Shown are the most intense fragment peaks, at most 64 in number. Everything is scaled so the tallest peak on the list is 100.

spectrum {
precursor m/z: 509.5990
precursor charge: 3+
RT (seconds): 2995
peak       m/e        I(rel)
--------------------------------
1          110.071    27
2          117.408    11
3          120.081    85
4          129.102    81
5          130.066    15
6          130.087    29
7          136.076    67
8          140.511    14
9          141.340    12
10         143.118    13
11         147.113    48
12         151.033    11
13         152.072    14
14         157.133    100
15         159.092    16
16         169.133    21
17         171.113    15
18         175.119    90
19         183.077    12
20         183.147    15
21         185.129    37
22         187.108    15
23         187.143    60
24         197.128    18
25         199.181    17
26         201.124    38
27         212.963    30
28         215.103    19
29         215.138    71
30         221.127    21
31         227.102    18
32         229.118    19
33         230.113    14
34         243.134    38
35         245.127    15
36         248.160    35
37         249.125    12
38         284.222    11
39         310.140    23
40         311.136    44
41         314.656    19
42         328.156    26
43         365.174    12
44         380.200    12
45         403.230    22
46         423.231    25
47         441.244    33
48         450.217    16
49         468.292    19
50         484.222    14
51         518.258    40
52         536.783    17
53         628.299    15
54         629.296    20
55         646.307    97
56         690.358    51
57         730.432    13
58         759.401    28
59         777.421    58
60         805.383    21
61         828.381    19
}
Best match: QAQLPETIQDVER
ID confidence: almost certain
Other possibilities: none
Mods: none
Formula: C64H107N19O24
Theoretical neutral mass: 1525.7736 Da
Explained intensity: 26%
Backbone bonds with an ion: 7 of 12
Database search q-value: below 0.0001
Protein match: Solute carrier family 22 member 7 (SLC22A7, A6QLW8)
Position in protein: 516-528
Protein's organism: Bos taurus
Observed mass: 1525.775 Da
Order not fixed by the main ion series: Q1-Q3, P5-T7, V11-E12
Assignments: 175.119 -> y1; 403.230 -> y3; 518.258 -> y4; 646.307 -> y5; 759.401 -> y6; 380.200 -> y6++; 328.156 -> b3; 441.244 -> b4; 628.299 -> y5-H2O; 629.296 -> y5-NH3; 314.656 -> y5-H2O++; 183.077 -> b2-NH3; 311.136 -> b3-NH3; 423.231 -> b4-H2O

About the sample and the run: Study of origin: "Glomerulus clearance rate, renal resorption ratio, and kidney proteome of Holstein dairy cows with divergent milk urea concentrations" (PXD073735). Origin (species): Bos taurus. Conditions of this sample: strain: German Holstein; material: kidney cortex and medulla; medium: total mixed ration, 15% crude protein. Protease: trypsin. Instrument | Q Exactive HF.